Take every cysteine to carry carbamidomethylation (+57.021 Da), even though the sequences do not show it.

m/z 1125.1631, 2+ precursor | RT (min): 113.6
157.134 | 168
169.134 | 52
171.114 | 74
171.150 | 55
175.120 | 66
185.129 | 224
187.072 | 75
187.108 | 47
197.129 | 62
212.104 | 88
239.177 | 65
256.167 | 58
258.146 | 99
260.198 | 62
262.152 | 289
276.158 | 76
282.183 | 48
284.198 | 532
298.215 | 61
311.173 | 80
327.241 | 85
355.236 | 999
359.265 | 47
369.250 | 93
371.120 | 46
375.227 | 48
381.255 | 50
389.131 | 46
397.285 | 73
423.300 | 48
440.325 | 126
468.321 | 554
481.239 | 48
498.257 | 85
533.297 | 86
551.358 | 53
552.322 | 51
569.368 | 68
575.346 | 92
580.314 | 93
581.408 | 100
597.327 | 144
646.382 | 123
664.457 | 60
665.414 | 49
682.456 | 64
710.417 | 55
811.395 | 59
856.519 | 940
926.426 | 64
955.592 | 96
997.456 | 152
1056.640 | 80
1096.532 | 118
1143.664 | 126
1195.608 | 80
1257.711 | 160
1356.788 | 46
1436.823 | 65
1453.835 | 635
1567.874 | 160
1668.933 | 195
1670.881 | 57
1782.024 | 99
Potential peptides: {"AIVAIITNPVNSTVPIASEVLK": 0.99}
Monoisotopic mass: 2248.3042 Da; Mass error: +3.3 ppm; Share of listed intensity explained: 75%; Source protein: Malate dehydrogenase (A0A8R2AS55); Location: 139-160; Neutral mass: 2248.312 Da; Order not shown by the fragments: A1-I2, P15-I16, S18-E19, L21-K22
Fragment annotation: 355.24 [b4], 856.52 [y8], 1453.84 [y14], 468.32 [b5], 284.20 [b3], 185.13 [b2], 1668.93 [y16], 157.13 [a2], 1257.71 [y12], 1567.87 [y15], 597.33 [int. PIASEV], 440.33 [a5], 1143.66 [y11], 646.38 [y6], 581.41 [b6], 1782.02 [y17], 955.59 [y9], 575.35 [y5], 212.10 [int. NP], 498.26 [int. PIASE], 327.24 [a4], 311.17 [int. NPV], 1056.64 [y10], 171.11 [int. VA], 397.29 [int. IVAI], 1436.82 [y14-NH3], 682.46 [b7], 197.13 [int. PV], 260.20 [y2], 298.22 [int. AII], 169.13 [int. PV-CO], 381.26 [int. VPIA], 282.18 [int. PIA], 359.27 [y3], 1356.79 [y13]

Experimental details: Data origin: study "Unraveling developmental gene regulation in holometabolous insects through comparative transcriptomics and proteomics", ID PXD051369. Sample source (organism): Bombyx mori. The sample: material: whole animal; time: pupa, day 3 post-pupation; stage: pupa. Proteins were proteolysed with trypsin. Note that the data were acquired on Orbitrap Exploris 480 with HCD fragmentation.